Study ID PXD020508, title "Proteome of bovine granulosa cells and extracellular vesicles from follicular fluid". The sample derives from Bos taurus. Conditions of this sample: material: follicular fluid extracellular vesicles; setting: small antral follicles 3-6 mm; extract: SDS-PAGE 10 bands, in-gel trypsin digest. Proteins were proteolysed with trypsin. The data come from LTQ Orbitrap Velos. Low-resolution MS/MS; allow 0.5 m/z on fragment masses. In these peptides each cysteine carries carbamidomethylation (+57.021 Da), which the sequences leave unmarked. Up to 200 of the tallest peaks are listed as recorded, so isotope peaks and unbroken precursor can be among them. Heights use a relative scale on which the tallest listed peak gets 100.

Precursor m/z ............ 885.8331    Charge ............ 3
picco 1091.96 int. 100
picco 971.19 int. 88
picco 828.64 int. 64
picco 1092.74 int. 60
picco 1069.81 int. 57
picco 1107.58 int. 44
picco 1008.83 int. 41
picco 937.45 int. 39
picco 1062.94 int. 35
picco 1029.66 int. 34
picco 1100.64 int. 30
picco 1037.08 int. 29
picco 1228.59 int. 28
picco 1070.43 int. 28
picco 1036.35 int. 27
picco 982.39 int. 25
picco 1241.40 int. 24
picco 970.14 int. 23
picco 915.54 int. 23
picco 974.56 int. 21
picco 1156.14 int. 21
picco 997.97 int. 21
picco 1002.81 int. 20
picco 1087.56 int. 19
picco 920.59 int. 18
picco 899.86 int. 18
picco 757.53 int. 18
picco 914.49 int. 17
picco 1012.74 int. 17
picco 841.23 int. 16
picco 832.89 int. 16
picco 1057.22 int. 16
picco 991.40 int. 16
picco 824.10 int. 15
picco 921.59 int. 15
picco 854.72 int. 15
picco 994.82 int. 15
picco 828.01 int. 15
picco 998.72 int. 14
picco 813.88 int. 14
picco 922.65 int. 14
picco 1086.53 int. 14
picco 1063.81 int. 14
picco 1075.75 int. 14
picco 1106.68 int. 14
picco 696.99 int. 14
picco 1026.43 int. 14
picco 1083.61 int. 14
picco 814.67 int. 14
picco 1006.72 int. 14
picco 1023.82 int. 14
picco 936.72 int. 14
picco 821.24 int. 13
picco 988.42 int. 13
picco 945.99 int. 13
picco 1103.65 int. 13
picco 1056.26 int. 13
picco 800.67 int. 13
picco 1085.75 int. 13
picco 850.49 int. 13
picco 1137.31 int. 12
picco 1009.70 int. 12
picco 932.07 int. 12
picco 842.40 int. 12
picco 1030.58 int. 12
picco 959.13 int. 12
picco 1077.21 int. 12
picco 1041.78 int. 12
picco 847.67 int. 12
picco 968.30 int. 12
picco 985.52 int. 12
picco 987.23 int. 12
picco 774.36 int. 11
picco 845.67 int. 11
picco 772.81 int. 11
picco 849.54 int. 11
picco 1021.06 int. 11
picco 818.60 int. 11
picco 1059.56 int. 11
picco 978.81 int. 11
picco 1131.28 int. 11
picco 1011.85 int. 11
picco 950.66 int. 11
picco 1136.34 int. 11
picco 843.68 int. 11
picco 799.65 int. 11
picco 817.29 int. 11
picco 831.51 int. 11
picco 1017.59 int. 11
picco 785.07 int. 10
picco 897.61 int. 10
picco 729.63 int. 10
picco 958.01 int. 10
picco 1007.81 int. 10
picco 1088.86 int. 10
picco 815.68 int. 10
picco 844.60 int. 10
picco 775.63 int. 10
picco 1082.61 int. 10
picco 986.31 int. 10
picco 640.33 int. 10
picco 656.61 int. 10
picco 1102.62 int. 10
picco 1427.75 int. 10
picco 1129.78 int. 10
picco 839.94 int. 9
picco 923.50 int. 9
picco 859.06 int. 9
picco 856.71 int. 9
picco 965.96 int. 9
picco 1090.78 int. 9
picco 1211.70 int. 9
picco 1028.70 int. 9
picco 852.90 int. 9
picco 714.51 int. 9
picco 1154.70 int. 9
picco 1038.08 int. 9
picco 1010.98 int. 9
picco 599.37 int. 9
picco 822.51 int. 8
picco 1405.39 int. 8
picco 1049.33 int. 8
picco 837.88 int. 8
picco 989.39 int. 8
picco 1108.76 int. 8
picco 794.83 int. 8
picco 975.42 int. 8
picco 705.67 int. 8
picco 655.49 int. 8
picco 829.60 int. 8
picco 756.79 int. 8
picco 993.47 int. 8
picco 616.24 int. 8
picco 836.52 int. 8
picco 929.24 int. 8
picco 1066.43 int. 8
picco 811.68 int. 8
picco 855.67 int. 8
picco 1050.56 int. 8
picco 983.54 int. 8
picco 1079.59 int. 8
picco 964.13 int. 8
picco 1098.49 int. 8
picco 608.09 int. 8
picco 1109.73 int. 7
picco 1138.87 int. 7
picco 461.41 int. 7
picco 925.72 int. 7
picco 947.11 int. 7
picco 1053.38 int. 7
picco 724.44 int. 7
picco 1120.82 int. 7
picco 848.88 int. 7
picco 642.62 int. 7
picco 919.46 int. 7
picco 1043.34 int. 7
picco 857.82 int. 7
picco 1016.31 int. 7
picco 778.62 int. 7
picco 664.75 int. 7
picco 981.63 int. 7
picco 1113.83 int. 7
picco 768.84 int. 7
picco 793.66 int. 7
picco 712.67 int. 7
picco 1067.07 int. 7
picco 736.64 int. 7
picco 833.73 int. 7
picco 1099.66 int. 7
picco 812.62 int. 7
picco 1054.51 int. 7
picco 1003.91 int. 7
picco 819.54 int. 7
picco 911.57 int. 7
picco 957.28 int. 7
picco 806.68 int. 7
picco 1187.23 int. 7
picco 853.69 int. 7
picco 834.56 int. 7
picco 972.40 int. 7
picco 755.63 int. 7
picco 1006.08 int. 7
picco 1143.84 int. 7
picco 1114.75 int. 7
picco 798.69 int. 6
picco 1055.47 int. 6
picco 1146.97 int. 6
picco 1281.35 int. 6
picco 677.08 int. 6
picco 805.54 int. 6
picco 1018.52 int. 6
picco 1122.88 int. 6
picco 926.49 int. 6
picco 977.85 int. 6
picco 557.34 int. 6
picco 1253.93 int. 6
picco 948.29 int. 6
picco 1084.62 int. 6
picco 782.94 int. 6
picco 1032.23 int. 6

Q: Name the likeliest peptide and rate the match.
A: LKSIDNGIFVQLVQANSPSSLVGLR (very high, 99%)

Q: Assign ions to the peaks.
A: 714.51 is b13^2 or y7-17 | 785.07 is y15^2 | 828.64 is y8 | 829.60 is y8 isotope | 914.49 is b17^2 | 915.54 is y9 | 988.42 is b9 | 989.39 is b9 isotope | 1006.72 is b19^2 | 1029.66 is y10 | 1030.58 is y10 isotope | 1087.56 is b10 | 1100.64 is y11 | 1106.68 is b21^2 | 1107.58 is y21^2 | 1228.59 is y12 | 1241.40 is b24^2 | 1427.75 is b13

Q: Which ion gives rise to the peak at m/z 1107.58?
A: m/z 1107.58 is due to y21^2, that is, the last 21 residues (DNGIFVQLVQANSPSSLVGLR), charge 2+.

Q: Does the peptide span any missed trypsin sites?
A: Cleavage did not occur after K2; the total is 1.

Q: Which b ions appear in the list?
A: b9, b10, b13, b17, b19, b21 and b24.

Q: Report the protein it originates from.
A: Syndecan binding protein (SDCBP, A0AAA9SP21), residues 191 to 215.